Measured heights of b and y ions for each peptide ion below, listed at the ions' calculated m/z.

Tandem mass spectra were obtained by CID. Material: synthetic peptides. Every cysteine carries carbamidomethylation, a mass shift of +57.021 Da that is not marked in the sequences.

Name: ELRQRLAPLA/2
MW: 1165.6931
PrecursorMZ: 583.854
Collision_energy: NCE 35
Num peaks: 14
300.192 7 y3
342.201 4 b5²⁺
371.229 2 y4
398.743 2 b6²⁺
399.235 2 b3
434.262 5 b7²⁺
462.791 2 y8²⁺
482.788 2 b8²⁺
484.313 5 y5
519.333 100 y9²⁺
539.330 7 b9²⁺
640.414 2 y6
683.395 1 b5
768.473 5 y7

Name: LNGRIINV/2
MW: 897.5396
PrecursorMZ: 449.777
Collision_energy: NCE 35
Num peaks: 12
228.134 9 b2
232.129 19 y2
334.216 3 b6²⁺
345.213 3 y3
391.238 41 b7²⁺
393.235 4 y7²⁺
441.257 100 b4
554.341 6 b5
667.425 38 b6
671.420 18 y6
781.468 9 b7
785.463 5 y7

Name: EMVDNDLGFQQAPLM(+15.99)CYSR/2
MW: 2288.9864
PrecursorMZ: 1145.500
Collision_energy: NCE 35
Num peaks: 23
425.214 1 y3
585.245 5 y4
704.256 2 b6
732.280 6 y5
817.340 3 b7
845.364 1 y6
874.361 2 b8
908.411 3 y15²⁺
942.417 100 y7
965.925 3 y16²⁺
1013.454 33 y8
1015.459 5 y17²⁺
1021.430 5 b9
1269.571 20 y10
1277.547 8 b11
1348.584 26 b12
1416.640 7 y11
1473.661 25 y12
1558.721 2 b14
1586.745 7 y13
1701.772 2 y14
1705.756 2 b15
1815.815 1 y15

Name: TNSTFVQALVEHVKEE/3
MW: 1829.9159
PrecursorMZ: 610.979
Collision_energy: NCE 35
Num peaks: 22
216.098 13 b2
303.130 3 b3
321.166 2 y5²⁺
385.688 4 y6²⁺
405.198 3 y3
435.222 6 y7²⁺
491.764 1 y8²⁺
504.266 3 y4
527.282 15 y9²⁺
551.246 2 b5
591.312 16 y10²⁺
641.325 44 y5
650.314 1 b6
714.380 37 y12²⁺
764.904 32 y13²⁺
770.368 5 y6
777.917 2 b14²⁺
778.373 2 b7
808.420 100 y14²⁺
842.439 3 b15²⁺
865.441 7 y15²⁺
869.436 2 y7